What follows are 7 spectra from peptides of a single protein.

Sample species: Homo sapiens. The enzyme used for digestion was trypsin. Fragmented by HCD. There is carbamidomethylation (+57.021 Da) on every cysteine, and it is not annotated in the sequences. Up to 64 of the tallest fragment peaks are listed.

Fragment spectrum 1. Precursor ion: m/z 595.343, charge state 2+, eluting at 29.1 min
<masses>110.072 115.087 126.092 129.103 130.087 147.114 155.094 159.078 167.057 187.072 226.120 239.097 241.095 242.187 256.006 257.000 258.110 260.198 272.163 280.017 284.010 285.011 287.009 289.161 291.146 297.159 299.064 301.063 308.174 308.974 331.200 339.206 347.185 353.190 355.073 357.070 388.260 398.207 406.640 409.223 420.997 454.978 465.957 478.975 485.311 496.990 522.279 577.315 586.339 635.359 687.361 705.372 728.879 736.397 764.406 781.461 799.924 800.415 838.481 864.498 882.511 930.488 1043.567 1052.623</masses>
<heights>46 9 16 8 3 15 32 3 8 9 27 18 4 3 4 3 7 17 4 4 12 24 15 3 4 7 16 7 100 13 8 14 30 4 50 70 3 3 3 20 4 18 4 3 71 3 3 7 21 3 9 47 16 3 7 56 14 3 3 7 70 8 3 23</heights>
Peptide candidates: {"[+42.0106]-HKTPAQPQLK": "probable, 85%", "HK[+42.0106]TPAQPQLK": "unlikely, 15%"}
Annotated peaks (best match): 308.17 is b2, 485.31 is y4, 882.51 is y8, 781.46 is y7, 705.37 is b6, 110.07 is imm. H, 226.12 is int. QP, 586.34 is precursor-H2O++, 409.22 is b3, 260.20 is y2, 147.11 is y1, 339.21 is int. PQL, 687.36 is b6-H2O, 930.49 is b8, 129.10 is y1-H2O, 577.32 is b5, 297.16 is int. PAQ, 864.50 is y8-H2O, 291.15 is b2-NH3, 353.19 is b6++, 398.21 is int. TPAQ, 130.09 is y1-NH3, 388.26 is y3, 635.36 is int. PAQPQL, 242.19 is y2-H2O, 1043.57 is b9, 289.16 is b5++

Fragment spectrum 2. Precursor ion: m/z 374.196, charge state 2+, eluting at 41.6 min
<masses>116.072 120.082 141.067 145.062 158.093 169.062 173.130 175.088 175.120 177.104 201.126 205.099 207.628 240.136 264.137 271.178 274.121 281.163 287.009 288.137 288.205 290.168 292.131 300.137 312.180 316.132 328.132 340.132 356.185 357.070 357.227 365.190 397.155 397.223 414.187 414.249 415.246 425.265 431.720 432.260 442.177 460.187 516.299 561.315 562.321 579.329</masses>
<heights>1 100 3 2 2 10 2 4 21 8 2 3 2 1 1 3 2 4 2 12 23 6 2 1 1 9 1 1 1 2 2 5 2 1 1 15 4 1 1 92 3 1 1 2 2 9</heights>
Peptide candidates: {"[-17.0265]-QGFGSIR": "probable, 90%"}
Annotated peaks: 120.08 is imm. F, 432.26 is y4, 288.21 is y2, 175.12 is y1, 414.25 is y4-H2O, 288.14 is a3, 169.06 is b2, 579.33 is y5, 316.13 is b3, 177.10 is int. GF-CO, 290.17 is y5++, 365.19 is precursor-H2O++, 281.16 is y5-H2O++, 205.10 is int. GF, 271.18 is y2-NH3, 442.18 is b5-H2O, 141.07 is a2, 158.09 is y1-NH3, 201.13 is int. SI, 145.06 is int. GS, 207.63 is y4-H2O++, 173.13 is int. SI-CO, 561.32 is y5-H2O, 292.13 is int. FGS, 357.23 is y3-H2O, 274.12 is int. FGS-H2O, 460.19 is b5

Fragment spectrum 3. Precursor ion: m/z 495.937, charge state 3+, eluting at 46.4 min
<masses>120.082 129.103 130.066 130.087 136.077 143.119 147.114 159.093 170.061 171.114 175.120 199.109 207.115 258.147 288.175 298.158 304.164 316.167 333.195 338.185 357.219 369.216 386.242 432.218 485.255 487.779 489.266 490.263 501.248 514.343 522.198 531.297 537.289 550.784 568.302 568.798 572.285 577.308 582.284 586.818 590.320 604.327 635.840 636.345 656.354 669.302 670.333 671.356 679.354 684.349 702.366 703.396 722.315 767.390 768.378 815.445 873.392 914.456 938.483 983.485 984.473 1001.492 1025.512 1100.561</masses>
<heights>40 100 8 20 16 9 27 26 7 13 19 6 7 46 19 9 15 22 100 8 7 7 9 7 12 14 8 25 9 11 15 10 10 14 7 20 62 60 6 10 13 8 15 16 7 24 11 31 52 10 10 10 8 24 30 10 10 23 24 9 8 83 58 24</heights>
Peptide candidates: {"KSGLVSFYRDWK": "confident, 99%"}
Annotated peaks: 129.10 is y1-H2O, 333.20 is y2, 1001.49 is y7, 577.31 is b10++, 679.35 is y11++, 258.15 is int. SGL, 120.08 is imm. F, 147.11 is y1, 159.09 is imm. W, 490.26 is precursor-NH3+++, 1100.56 is y8, 767.39 is y5, 914.46 is y6, 316.17 is y2-NH3, 130.09 is y1-NH3, 568.80 is b10-NH3++, 136.08 is imm. Y, 636.35 is y10++ 13C, 635.84 is y10++, 550.78 is y8++, 171.11 is int. GL, 983.49 is y7-H2O, 143.12 is int. GL-CO, 386.24 is b4, 501.25 is y7++, 984.47 is y7-NH3, 604.33 is y4, 357.22 is int. SGLV, 568.30 is b10-H2O++, 369.22 is b4-NH3, 199.11 is b2-NH3

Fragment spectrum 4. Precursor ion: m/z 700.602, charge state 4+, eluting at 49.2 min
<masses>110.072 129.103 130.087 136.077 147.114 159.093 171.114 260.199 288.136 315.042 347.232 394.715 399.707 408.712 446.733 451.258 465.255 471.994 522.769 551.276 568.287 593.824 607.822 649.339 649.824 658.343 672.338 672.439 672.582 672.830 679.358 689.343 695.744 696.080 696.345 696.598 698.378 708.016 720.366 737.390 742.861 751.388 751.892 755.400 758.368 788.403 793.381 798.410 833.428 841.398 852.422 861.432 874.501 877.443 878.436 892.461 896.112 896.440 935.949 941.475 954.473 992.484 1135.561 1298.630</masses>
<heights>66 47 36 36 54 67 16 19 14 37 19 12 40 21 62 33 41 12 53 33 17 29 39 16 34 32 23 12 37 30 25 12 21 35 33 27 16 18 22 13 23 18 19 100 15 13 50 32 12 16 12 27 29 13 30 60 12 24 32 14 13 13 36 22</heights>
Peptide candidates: {"LGEHNKHLDGITWYGWHGSTYSLK": "confident, 99%"}
Annotated peaks: 755.40 is y7, 159.09 is imm. W, 110.07 is imm. H, 446.73 is y8++, 892.46 is y8, 147.11 is y1, 522.77 is b9++, 793.38 is y13++, 129.10 is y1-H2O, 465.26 is b8++, 399.71 is b7-H2O++, 607.82 is b11++, 1135.56 is y10, 136.08 is imm. Y, 130.09 is y1-NH3, 551.28 is b10++, 696.35 is precursor-NH3++++, 798.41 is b7-H2O, 658.34 is b12++, 935.95 is y16++, 878.44 is y15++, 696.60 is precursor-NH3++++ 13C, 861.43 is b15++, 679.36 is b6, 896.44 is y23+++ 13C, 742.86 is y12++, 1298.63 is y11, 408.71 is b7++, 260.20 is y2, 751.89 is b13++ 13C, 347.23 is y3, 751.39 is b13++, 568.29 is y10++, 171.11 is b2, 698.38 is y6, 649.34 is b12-H2O++, 288.14 is int. TW, 737.39 is y7-H2O, 954.47 is b16++, 992.48 is y17++, 788.40 is y20+++, 896.11 is y23+++, 852.42 is b15-H2O++

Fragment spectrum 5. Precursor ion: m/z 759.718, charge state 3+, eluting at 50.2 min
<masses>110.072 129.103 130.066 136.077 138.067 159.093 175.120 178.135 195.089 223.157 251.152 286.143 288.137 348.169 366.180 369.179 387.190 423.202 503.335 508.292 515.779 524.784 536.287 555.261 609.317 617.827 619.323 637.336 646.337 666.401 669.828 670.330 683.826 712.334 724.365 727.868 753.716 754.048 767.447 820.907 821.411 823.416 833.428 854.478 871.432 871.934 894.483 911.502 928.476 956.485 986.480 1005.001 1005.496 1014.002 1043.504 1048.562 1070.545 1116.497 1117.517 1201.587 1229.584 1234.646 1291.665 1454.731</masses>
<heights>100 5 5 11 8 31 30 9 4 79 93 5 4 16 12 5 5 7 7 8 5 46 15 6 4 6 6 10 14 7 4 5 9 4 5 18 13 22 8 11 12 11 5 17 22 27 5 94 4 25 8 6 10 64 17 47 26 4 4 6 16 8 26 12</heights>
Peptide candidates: {"HLDGITWYGWHGSTYSLKR": "confident, 99%"}
Annotated peaks: 110.07 is imm. H, 911.50 is y8, 251.15 is b2, 223.16 is a2, 1014.00 is y17++, 1048.56 is y9, 524.78 is y9++, 159.09 is imm. W, 175.12 is y1, 871.93 is y14++ 13C, 1291.67 is y11, 1070.55 is y18++, 956.49 is y16++, 871.43 is y14++, 754.05 is precursor-NH3+++, 727.87 is y12++, 1043.50 is b9, 854.48 is y7, 348.17 is b3-H2O, 1229.58 is b10, 536.29 is b5, 646.34 is y11++, 753.72 is precursor-H2O+++, 821.41 is y13++ 13C, 1454.73 is y12, 366.18 is b3, 136.08 is imm. Y, 823.42 is b7, 820.91 is y13++, 1005.50 is y17-NH3++, 637.34 is b6, 683.83 is b11++, 508.29 is a5, 767.45 is y6, 986.48 is b8, 1234.65 is y10, 666.40 is y5, 423.20 is b4, 503.34 is y4, 1201.59 is a10, 617.83 is y10++, 619.32 is b6-H2O, 1005.00 is y17-H2O++, 286.14 is int. LDG, 387.19 is int. DGIT, 515.78 is y9-H2O++, 894.48 is y8-NH3, 288.14 is int. TW, 712.33 is b12++, 609.32 is y10-NH3++, 195.09 is int. HG

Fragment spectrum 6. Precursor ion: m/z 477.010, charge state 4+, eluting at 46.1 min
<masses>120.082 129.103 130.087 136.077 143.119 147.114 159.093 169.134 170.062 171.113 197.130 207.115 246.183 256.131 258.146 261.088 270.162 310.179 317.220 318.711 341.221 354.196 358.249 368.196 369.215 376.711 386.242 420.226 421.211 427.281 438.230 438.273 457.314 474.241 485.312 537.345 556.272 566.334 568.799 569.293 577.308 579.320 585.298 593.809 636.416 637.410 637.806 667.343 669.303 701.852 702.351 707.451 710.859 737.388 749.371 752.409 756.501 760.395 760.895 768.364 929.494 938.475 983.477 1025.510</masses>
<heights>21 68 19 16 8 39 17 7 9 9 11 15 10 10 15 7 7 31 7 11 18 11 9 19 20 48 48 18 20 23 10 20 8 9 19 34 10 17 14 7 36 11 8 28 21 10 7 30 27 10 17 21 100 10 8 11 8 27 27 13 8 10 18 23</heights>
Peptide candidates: {"KSGLVSFYRDWKQYK": "confident, 99%"}
Annotated peaks: 710.86 is y10++, 129.10 is y1-H2O, 376.71 is y5++, 386.24 is b4, 147.11 is y1, 577.31 is b10++, 310.18 is y2, 667.34 is y9++, 593.81 is y8++, 760.90 is y11++ 13C, 760.40 is y11++, 120.08 is imm. F, 421.21 is y3-NH3, 369.22 is b4-NH3, 485.31 is b5, 130.09 is y1-NH3, 368.20 is y5-NH3++, 420.23 is y3-H2O, 566.33 is y4, 159.09 is imm. W, 702.35 is y10-NH3++, 136.08 is imm. Y, 258.15 is int. SGL, 568.80 is b10-NH3++, 752.41 is y5, 701.85 is y10-H2O++, 256.13 is b3-NH3, 474.24 is y10+++, 171.11 is int. GL, 358.25 is a4, 143.12 is int. GL-CO, 585.30 is y8-NH3++, 457.31 is a5

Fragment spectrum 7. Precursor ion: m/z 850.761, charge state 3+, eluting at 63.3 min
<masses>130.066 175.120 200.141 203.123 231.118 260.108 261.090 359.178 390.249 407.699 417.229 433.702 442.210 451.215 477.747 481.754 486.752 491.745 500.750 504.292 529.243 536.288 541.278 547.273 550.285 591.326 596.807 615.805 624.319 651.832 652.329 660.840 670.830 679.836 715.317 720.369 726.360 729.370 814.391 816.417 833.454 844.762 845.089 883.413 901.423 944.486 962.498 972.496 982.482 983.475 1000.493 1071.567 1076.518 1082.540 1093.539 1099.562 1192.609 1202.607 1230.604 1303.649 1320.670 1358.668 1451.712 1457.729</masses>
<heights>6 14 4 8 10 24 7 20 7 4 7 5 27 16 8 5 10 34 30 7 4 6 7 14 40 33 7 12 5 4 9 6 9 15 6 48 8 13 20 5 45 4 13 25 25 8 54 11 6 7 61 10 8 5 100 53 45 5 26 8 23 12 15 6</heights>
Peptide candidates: {"QERDWVSVVMQVMELESNSKR": "confident, 99%"}
Annotated peaks: 1093.54 is y9, 1000.49 is b8, 962.50 is y8, 1099.56 is b9, 720.37 is y6, 833.45 is y7, 1192.61 is y10, 550.29 is b9++, 491.75 is b8-H2O++, 591.33 is y5, 500.75 is b8++, 442.21 is b7-H2O++, 1230.60 is b10, 901.42 is b7, 883.41 is b7-H2O, 260.11 is int. MQ, 1320.67 is y11, 814.39 is b6, 359.18 is int. VMQ, 451.22 is b7++, 1451.71 is y12, 679.84 is b11++, 175.12 is y1, 547.27 is y9++, 729.37 is b12++, 845.09 is precursor-NH3+++, 615.81 is b10++, 1358.67 is b11, 972.50 is a8, 1071.57 is a9, 231.12 is int. VM, 670.83 is b11-H2O++, 652.33 is y11-NH3++, 1303.65 is y11-NH3, 944.49 is y8-H2O, 726.36 is y12++, 1076.52 is y9-NH3, 203.12 is int. VM-CO, 417.23 is y7++, 983.48 is b8-NH3, 541.28 is b9-H2O++, 504.29 is y4, 596.81 is y10++, 390.25 is y3, 261.09 is int. ME, 1457.73 is b12, 982.48 is b8-H2O, 660.84 is y11++, 715.32 is b5, 1082.54 is b9-NH3, 481.75 is y8++, 1202.61 is y20-H2O++, 844.76 is precursor-H2O+++, 651.83 is y11-H2O++, 407.70 is b6++, 529.24 is b4

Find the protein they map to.
Angiopoietin-related protein 7 (ANGPTL7, O43827).

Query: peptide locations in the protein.
HKTPAQPQLK (32-41), QERDWVSVVMQVMELESNSKR (70-90), KSGLVSFYRDWK (178-189), KSGLVSFYRDWKQYK (178-192), QGFGSIR (193-199), LGEHNKHLDGITWYGWHGSTYSLK (310-333), HLDGITWYGWHGSTYSLKR (316-334).

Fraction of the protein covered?
In residues: 78 of 346, or 23%.